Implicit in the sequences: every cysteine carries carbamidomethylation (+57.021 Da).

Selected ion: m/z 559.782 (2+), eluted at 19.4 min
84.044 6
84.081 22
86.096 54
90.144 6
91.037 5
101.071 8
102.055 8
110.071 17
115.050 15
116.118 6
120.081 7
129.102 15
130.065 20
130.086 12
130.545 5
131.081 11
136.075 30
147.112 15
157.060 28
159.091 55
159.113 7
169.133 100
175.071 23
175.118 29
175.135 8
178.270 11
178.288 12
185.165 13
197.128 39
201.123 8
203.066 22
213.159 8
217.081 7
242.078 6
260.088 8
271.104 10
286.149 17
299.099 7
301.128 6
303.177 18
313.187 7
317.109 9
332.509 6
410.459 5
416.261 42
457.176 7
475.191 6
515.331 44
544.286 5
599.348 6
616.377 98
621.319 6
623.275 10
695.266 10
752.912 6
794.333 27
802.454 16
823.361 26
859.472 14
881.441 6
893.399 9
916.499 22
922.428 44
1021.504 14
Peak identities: 84.04 immonium Q-NH3; 86.10 immonium L/I; 101.07 immonium Q; 115.05 internal-GG; 159.09 immonium W; 175.07 a2; 175.12 y1; 185.17 internal-VI-CO; 201.12 internal-TV; 203.07 b2; 213.16 internal-VI; 242.08 b3-H2O; 260.09 b3; 286.15 y2-NH3; 299.10 b4-H2O; 301.13 internal-GGW; 303.18 y2; 317.11 b4; 416.26 y3; 515.33 y4; 599.35 y5-NH3; 616.38 y5; 802.45 y6; 859.47 y7; 916.50 y8
Match: SDGGWTVIQR [high, 99%]
Mods: none
Molecular formula: C48H75N15O16
Intensity explained: 48%
Backbone bonds with an ion: 8 of 9
Protein's organism: Homo sapiens
Measured neutral mass: 1117.549 Da

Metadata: Species sampled: Homo sapiens. The study asks how leader and follower cell subpopulations, isolated from a collectively invading cancer cell population by image-guided selection (SaGA), communicate during cooperative invasion. Conditioned media from the two subpopulations were compared by label-free proteomics to define differences in their secreted proteins. Conditioned media from leader and follower cultures; label-free LC-MS/MS proteomics on Orbitrap Fusion Lumos, searched against human UniProtKB/Swiss-Prot. Enzyme used for proteolysis: trypsin. How were the spectra acquired? On Thermo Orbitrap Fusion Lumos Tribrid, using HCD.